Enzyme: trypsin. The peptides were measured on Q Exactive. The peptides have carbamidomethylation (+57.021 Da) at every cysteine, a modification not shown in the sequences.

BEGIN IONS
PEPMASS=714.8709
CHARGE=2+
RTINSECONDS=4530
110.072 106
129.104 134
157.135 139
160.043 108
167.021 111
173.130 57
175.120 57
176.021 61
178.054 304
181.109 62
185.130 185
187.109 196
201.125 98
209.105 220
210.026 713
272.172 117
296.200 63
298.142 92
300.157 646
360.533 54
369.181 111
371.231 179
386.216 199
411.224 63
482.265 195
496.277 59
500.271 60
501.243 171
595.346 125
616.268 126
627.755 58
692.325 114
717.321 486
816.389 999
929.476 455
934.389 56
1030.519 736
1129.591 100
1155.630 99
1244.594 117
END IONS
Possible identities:
1) LADVTIVTDDNPR, 99%
PTMs: none | Precursor error: +1.1 ppm | Share of listed intensity explained: 62% | Cleavages seen: 11 of 12 | Neutral mass: 1427.727 Da
Peak annotations: a2 157.135; int(VT-CO) 173.130; y1 175.120; b2 185.130; int(VT) 201.125; y2 272.172; b3 300.157; y3 386.216; b5-H2O 482.265; b5 500.271; y4 501.243; b6-H2O 595.346; y5 616.268; y6 717.321; y7 816.389; y8 929.476; y9 1030.519; y10 1129.591